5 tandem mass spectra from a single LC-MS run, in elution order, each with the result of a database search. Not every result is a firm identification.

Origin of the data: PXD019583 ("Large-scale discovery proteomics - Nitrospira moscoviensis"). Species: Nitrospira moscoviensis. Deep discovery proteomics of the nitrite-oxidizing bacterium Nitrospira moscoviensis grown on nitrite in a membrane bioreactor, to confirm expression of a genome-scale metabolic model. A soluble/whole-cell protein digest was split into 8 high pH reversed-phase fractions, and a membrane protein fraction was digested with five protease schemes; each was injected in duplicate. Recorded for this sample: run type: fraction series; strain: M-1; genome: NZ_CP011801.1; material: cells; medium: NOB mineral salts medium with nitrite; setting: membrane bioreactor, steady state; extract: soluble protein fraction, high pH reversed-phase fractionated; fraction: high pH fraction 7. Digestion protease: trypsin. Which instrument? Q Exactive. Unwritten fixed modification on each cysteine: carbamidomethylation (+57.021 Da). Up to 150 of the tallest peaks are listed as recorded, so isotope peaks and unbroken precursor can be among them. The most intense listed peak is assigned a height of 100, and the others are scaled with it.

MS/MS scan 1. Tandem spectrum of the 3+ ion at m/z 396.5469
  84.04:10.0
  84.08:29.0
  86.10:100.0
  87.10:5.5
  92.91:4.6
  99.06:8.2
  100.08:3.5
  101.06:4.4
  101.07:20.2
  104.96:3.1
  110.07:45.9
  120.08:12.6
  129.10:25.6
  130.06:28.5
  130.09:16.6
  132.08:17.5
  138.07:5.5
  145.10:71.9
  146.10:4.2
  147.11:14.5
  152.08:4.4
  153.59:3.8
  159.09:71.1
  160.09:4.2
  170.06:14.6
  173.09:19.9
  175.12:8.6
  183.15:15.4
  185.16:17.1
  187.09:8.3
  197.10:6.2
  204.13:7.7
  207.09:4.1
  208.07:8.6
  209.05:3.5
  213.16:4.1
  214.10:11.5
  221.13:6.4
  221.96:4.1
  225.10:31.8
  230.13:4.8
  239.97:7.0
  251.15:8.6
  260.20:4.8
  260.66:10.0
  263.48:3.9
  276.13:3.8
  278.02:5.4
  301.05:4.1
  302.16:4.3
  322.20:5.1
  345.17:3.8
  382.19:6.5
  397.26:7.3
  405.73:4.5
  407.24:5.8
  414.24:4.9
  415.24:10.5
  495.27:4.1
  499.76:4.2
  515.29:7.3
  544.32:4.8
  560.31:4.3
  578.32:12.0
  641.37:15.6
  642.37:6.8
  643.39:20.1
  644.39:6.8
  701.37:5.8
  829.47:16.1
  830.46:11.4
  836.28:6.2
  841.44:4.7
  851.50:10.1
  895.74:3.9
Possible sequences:
* TAWWTRPAAK 0.99
Cleavages seen: 5 of 9
From protein: DUF6754 domain-containing protein (NITMOv2_3300, A0A0K2GFG0)
Observed mass: 1186.619 Da
Stretches of unproven order: T1-A2, T5-P7
Annotation:
m/z 84.08: Imm-K-NH3
m/z 129.10: y1-H2O
m/z 130.09: y1-NH3
m/z 145.10: y3^2+
m/z 147.11: y1
m/z 159.09: Imm-W
m/z 160.09: Imm-W M+1
m/z 173.09: b2
m/z 322.20: y6^2+
m/z 415.24: y7^2+
m/z 499.76: y8-NH3^2+
m/z 643.39: y6
m/z 644.39: y6 M+1
m/z 829.47: y7

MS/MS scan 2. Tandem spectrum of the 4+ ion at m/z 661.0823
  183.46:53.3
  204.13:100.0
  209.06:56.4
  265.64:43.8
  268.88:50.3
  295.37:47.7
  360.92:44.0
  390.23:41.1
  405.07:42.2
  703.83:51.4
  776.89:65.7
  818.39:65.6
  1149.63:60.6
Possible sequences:
* RILGSCMATVGQVGNLDHENVSVGK 0.60
Observed mass: 2640.300 Da
Annotation:
m/z 204.13: y2
m/z 390.23: y4
m/z 776.89: y15^2+
m/z 818.39: b7

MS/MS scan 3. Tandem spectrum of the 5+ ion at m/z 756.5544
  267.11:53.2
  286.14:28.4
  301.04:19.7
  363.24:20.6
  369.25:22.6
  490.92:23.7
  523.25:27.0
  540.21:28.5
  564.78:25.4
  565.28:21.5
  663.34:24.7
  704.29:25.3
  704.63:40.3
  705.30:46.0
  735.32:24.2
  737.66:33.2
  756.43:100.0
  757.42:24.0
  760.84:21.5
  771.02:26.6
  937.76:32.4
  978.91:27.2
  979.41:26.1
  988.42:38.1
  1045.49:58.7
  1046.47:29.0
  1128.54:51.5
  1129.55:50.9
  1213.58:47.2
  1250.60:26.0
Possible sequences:
* HEEGSPESWQATHGPWSAHVVMPLPMTHVADVMK 0.60
Observed mass: 3777.736 Da
Annotation:
m/z 267.11: b2
m/z 286.14: int(VAD)
m/z 540.21: b5
m/z 564.78: y10^2+
m/z 565.28: y10^2+ M+1
m/z 704.63: b19^3+
m/z 737.66: b20^3+
m/z 978.91: b18-H2O^2+
m/z 979.41: b18-H2O^2+ M+1
m/z 1128.54: y10
m/z 1129.55: y10 M+1

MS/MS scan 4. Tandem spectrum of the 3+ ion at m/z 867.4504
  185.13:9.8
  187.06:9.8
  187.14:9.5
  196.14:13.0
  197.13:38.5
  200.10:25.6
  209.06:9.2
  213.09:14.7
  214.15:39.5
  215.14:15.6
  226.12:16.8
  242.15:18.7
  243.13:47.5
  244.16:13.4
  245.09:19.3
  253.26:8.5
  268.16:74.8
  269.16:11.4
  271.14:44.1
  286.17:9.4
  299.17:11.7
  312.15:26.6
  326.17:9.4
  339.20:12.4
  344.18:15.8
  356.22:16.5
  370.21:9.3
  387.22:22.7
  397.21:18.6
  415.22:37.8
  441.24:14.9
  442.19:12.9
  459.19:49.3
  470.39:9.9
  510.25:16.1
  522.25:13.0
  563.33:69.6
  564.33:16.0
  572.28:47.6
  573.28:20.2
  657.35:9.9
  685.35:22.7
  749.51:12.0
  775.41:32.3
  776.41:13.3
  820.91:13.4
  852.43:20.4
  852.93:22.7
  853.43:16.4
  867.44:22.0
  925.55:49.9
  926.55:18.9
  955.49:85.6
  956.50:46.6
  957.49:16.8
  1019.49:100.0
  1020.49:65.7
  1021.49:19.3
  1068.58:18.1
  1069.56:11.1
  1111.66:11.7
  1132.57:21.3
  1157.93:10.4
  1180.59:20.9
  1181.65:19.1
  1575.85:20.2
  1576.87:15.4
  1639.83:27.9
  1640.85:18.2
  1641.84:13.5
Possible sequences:
* ATLEIAAQVPDVM[Oxidation]IIPM[Oxidation]PDYRPK 0.90
Cleavages seen: 8 of 22
From protein: 2-oxoglutarate:ferredoxin oxidoreductase delta subunit (forD, A0A0K2G932)
Observed mass: 2599.329 Da
Stretches of unproven order: A1-L3, I5-V9, P10-I14, P16-M17, P18-D19, Y20-R21, P22-K23
Annotation:
m/z 244.16: y2
m/z 268.16: b3-H2O
m/z 269.16: b3-H2O M+1
m/z 271.14: int(AAQ)
m/z 286.17: b3
m/z 299.17: int(AQV)
m/z 312.15: int(VPD)
m/z 326.17: int(TLE-H2O)
m/z 344.18: int(TLE)
m/z 356.22: int(LEI)
m/z 370.21: int(AAQV)
m/z 387.22: a4
m/z 397.21: b4-H2O
m/z 415.22: b4
m/z 459.19: int(PDVM[Oxidation])
m/z 510.25: y8^2+
m/z 563.33: y4
m/z 564.33: y4 M+1
m/z 572.28: int(PDVM[Oxidation]I)
m/z 573.28: int(PDVM[Oxidation]I) M+1
m/z 685.35: int(PDVM[Oxidation]II)
m/z 775.41: y6
m/z 852.43: y14^2+
m/z 852.93: y14^2+ M+1
m/z 853.43: y14^2+ M+2
m/z 867.44: prec^3+
m/z 955.49: y8-CH4SO
m/z 956.50: y8-CH4SO M+1
m/z 957.49: y16-NH3^2+
m/z 1019.49: y8
m/z 1020.49: y8 M+1
m/z 1021.49: y8 M+2
m/z 1068.58: y9-CH4SO
m/z 1132.57: y9
m/z 1639.83: y14-CH4SO

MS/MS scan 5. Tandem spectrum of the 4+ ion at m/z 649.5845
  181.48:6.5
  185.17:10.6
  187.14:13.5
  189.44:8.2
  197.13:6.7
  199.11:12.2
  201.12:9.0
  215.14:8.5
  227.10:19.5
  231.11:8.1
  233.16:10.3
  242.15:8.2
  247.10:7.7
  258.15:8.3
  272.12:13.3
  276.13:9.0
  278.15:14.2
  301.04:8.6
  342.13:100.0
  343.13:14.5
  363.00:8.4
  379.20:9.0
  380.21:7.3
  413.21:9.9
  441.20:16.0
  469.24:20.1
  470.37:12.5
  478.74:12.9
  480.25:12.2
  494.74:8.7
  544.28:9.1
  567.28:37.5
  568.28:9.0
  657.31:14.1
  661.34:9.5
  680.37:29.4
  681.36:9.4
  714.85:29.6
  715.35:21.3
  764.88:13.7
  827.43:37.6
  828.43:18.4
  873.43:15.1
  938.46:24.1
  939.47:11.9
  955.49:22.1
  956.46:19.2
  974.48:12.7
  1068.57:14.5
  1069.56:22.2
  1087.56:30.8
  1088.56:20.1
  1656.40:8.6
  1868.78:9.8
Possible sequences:
* KKSEDEGVTLPEDVIQFLSTTMK 0.99
Cleavages seen: 12 of 22
From protein: Chromosomal replication initiator protein DnaA (dnaA, A0A0K2G696)
Observed mass: 2594.309 Da
Stretches of unproven order: K1-V8, P11-D13, M22-K23
Annotation:
m/z 187.14: int(TL-CO)
m/z 197.13: int(TL-H2O)
m/z 199.11: int(PE-CO)
m/z 201.12: int(VT)
m/z 215.14: int(TL)
m/z 227.10: int(PE)
m/z 242.15: int(IQ)
m/z 276.13: int(QF)
m/z 278.15: y2
m/z 342.13: int(PED)
m/z 343.13: int(PED) M+1
m/z 379.20: y3
m/z 441.20: int(PEDV)
m/z 469.24: y8-H2O^2+
m/z 478.74: b9-H2O^2+
m/z 480.25: y4
m/z 544.28: b10^2+
m/z 567.28: y5
m/z 568.28: y5 M+1
m/z 680.37: y6
m/z 714.85: b13^2+
m/z 715.35: b13^2+ M+1
m/z 827.43: y7
m/z 828.43: y7 M+1
m/z 873.43: b8
m/z 938.46: y8-NH3
m/z 955.49: y8
m/z 956.46: b9-H2O
m/z 974.48: b9
m/z 1068.57: y9
m/z 1069.56: b10-H2O
m/z 1087.56: b10
m/z 1088.56: b10 M+1